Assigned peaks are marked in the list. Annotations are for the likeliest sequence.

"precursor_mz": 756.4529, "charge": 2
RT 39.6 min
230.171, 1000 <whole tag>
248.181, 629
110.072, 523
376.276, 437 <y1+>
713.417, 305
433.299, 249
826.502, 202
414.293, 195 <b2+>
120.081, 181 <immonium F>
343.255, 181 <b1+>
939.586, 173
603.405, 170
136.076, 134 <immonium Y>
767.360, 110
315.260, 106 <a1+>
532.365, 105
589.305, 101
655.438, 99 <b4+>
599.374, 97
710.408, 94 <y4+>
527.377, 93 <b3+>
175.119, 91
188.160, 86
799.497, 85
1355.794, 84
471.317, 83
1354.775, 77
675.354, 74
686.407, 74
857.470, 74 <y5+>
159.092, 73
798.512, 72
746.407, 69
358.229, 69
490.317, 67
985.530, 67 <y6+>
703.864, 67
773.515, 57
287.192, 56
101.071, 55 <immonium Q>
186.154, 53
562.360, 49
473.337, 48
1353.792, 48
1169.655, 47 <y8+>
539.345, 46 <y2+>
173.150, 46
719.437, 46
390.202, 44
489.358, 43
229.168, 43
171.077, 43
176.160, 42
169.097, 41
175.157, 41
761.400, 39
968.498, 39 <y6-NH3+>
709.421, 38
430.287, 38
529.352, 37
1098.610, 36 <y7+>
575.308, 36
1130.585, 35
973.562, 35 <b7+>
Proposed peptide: [TMT6plex]-LAIQFGNYK[TMT6plex]
Match probability: 99%
Calculated monoisotopic mass: 1510.8913 Da | Mass error: -0.1 ppm | Share of listed intensity explained: 39% | Bond coverage: 7 of 8 | Source protein: Biglycan (BGN, P21810) | Residues: 359-367 | Organism: Homo sapiens | Observed mass: 1510.891 Da | Order not fixed by the main ion series: G6-N7

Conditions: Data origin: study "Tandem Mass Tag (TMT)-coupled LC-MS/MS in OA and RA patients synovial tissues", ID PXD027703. Organism: Homo sapiens. Synovial tissue lysed in SDT buffer (SDS, Tris, DTT), trypsin digestion, TMT labelling, high pH reversed-phase fractionation into fractions, LC-MS/MS on Q Exactive. Conditions of this sample: run type: fraction series; material: synovial tissue; mixed groups: rheumatoid arthritis pools and osteoarthritis pools; extract: high pH reversed-phase peptide fraction. Digested with trypsin. Spectra from Q Exactive, fragmentation method HCD.